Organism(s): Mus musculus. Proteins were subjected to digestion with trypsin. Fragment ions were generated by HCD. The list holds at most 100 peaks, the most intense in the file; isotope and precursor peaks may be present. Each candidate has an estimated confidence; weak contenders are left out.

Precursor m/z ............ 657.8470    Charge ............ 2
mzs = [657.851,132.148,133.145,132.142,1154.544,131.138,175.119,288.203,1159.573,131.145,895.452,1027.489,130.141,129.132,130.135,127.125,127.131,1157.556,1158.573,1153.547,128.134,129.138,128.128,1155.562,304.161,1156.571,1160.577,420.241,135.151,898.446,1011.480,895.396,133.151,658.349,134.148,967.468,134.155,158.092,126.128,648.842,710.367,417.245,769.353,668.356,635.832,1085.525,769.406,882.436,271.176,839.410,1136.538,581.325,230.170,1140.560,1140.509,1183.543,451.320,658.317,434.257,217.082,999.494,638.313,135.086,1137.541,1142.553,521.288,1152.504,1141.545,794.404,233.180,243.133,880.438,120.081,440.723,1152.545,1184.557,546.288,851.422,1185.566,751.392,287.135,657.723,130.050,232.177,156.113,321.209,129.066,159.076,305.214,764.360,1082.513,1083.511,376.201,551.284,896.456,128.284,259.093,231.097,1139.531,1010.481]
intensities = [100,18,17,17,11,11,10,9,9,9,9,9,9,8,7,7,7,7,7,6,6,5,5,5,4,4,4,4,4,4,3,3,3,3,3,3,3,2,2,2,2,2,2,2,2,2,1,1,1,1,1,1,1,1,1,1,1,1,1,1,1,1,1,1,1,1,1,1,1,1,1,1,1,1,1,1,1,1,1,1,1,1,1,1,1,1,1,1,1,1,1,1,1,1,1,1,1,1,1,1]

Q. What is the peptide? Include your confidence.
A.
- (tmtpro)-DTFTEELR	very strong, 99%

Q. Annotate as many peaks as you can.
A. immonium F = 120.081; reporter ion = 126.128; reporter ion = 127.125; reporter ion = 127.131; reporter ion = 128.128; reporter ion = 128.134; reporter ion = 129.132; reporter ion = 129.138; reporter ion = 130.135; reporter ion = 130.141; reporter ion = 131.138; reporter ion = 131.145; reporter ion = 132.142; reporter ion = 132.148; reporter ion = 133.145; reporter ion = 133.151; reporter ion = 134.148; reporter ion = 134.155; reporter ion = 135.151; y1-NH3 = 158.092; y1 = 175.119; y2-NH3 = 271.176; y2 = 288.203; whole tag = 305.214; y3 = 417.245; b1 = 420.241; b2 = 521.288; y4 = 546.288; p-H2O^2+ = 648.842; p^2+ = 657.851; p^2+ isotope = 658.349; b3 = 668.356; b4-H2O = 751.392; b4 = 769.406; y6 = 794.404; b5-H2O = 880.438; y7 = 895.452; y7 isotope = 896.456; b5 = 898.446; a6 = 999.494; b6 = 1027.489

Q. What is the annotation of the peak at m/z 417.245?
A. The ion observed at m/z 417.245 is y3. It represents the last 3 residues (ELR), charge 1+.

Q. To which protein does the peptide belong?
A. Ncbp2 antisense 2 (head to head) (Ncbp2as2, A0A0J9YTR2), residues 71 to 78.

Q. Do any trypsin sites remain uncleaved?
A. The peptide contains none.